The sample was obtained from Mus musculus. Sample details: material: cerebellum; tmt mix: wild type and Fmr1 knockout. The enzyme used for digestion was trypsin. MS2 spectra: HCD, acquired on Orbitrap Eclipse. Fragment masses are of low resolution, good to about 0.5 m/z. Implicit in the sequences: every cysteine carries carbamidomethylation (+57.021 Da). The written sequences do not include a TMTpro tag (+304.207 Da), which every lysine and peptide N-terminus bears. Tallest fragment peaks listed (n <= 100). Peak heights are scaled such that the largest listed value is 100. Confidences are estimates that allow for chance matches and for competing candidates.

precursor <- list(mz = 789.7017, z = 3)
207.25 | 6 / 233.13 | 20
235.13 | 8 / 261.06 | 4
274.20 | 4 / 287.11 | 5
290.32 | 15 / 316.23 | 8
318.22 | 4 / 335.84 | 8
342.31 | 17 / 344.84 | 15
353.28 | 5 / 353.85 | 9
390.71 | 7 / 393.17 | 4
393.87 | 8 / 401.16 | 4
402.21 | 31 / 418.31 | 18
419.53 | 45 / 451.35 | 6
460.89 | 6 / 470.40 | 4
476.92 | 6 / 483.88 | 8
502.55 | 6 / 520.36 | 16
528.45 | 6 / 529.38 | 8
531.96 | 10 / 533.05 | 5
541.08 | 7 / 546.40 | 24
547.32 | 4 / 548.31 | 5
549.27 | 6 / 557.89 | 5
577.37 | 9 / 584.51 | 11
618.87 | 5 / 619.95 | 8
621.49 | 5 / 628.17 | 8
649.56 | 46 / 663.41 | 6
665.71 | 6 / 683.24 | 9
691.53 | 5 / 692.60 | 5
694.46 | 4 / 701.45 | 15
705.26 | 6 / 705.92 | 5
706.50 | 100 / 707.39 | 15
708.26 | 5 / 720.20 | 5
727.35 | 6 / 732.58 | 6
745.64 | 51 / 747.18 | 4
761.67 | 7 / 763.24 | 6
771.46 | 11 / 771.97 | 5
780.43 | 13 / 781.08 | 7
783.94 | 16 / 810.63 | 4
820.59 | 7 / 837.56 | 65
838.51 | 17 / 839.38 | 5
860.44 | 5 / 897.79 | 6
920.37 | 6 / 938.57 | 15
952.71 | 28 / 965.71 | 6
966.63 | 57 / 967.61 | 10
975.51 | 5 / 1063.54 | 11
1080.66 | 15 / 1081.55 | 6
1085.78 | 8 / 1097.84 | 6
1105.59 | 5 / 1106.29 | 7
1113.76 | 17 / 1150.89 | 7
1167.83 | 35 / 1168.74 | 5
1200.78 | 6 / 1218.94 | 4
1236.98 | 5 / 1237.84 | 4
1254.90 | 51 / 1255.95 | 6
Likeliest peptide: NTEGPYFSSQDGPHQQDR (0.99)
PTMs: only the fixed ones
Molecular formula: C94[13C]7H148N28[15N]2O36
Calculated monoisotopic mass: 2366.0848 Da
Share of listed intensity explained: 62%
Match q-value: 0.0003
Source protein: A disintegrin and metallopeptidase domain 22 (Adam22, F7AYY9)
Position in protein: 135-152
Species: Mus musculus
Residues the ladder does not order: N1-T2, P5-Y6, D17-R18
Peaks accounted for: y2+ (290.32), y3+ (418.31), y4+ (546.40), y5+ (683.24), y5++ (342.31), y6+ (780.43), y7+ (837.56), y8+ (952.71), y9+ (1080.66), y9++ (541.08), y10+ (1167.83), y10++ (584.51), y11+ (1254.90), y11++ (628.17), y12++ (701.45), b2+ (520.36), b3+ (649.56), b4+ (706.50), b4++ (353.85), b6+ (966.63), b6++ (483.88), b7+ (1113.76), b8+ (1200.78), y4-H2O+ (528.45), y4-NH3+ (529.38), y9-H2O++ (531.96), a3+ (621.49), a6+ (938.57), b1+ or y7++ (419.53), prec-H2O+++ (783.94), y4+ isotope (547.32), b4+ isotope (707.39), y7+ isotope (838.51), b6+ isotope (967.61), y9+ isotope (1081.55), y10+ isotope (1168.74), y11+ isotope (1255.95)